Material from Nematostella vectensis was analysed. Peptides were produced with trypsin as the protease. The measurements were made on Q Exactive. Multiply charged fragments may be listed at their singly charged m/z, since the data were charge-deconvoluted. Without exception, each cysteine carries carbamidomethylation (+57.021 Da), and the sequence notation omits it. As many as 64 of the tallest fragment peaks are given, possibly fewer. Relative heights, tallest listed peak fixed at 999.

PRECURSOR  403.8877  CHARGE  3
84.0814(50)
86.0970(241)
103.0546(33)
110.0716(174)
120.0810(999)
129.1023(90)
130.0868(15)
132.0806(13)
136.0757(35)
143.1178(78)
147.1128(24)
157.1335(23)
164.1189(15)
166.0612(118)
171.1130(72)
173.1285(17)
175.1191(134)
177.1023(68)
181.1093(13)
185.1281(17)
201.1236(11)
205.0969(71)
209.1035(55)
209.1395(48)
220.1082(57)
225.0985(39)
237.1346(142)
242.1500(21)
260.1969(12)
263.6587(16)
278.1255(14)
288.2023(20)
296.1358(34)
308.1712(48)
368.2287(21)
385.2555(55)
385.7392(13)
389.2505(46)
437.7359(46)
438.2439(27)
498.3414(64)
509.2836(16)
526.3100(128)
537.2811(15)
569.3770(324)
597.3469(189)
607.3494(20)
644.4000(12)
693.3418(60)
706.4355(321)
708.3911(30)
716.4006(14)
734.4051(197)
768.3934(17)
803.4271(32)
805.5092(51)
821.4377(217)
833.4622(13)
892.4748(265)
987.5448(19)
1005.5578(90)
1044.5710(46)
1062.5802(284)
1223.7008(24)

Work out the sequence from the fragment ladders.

A precursor at m/z 403.8877 with charge 3+ means a neutral mass of 1208.641 Da.

The y ladder begins at 19.018 (water plus a proton) and is read from the C-terminus:
y1 175.1191: +156.1013 = R
y2 288.2023: +113.0832 = L/I
y3 389.2505: +101.0482 = T
y4 526.3100: +137.0595 = H
y5 597.3469: +71.0369 = A
y6 734.4051: +137.0582 = H
y7 821.4377: +87.0326 = S
y8 892.4748: +71.0371 = A
y9 1005.5578: +113.0830 = L/I
y10 1062.5802: +57.0224 = G
From the end of the y ladder to the whole peptide (MH+): 147.07 = F

The peptide matched here is FGLASHAHTIR; its mass is calculated as 1208.641 Da. Note that the steps do not separate L from I.

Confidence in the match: almost certain
What each peak is:
mz,ion
86.0970,L/I immonium
110.0716,H immonium
120.0810,F immonium
143.1178,internal GL-CO
157.1335,internal LA-CO
171.1130,internal GL
175.1191,y1
177.1023,a2
181.1093,internal HA-CO
185.1281,internal LA
205.0969,b2
209.1035,internal HA
225.0985,internal SH
242.1500,internal GLA
263.6587,y4²⁺
278.1255,internal ASH-H2O
288.2023,y2
296.1358,internal ASH
389.2505,y3
437.7359,y8-H2O²⁺
509.2836,y4-NH3
526.3100,y4
597.3469,y5
716.4006,y6-H2O
734.4051,y6
803.4271,y7-H2O
821.4377,y7
892.4748,y8
987.5448,y9-H2O
1005.5578,y9
1044.5710,y10-H2O
1062.5802,y10